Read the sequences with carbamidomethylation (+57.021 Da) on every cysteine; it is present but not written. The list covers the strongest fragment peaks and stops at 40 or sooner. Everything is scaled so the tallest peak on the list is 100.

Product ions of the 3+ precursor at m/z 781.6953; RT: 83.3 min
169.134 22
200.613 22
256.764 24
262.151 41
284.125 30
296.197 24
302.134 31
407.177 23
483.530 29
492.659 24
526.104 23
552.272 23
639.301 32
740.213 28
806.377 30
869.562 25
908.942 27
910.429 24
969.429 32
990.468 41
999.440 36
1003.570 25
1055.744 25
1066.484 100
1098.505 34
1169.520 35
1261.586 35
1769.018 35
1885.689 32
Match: RLTCTATGEWTPYDLSCSPK
Conf.: low
Ions assigned: 639.301 = b11²⁺, 806.377 = y7, 969.429 = y8, 990.468 = b9, 1066.484 = y9

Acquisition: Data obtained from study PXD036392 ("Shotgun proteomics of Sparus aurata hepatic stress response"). Taxonomy: Sparus aurata. Experimental condition: material: liver; trial: net handling; time: 45 days. Enzyme: trypsin. Acquisition was done on Q Exactive.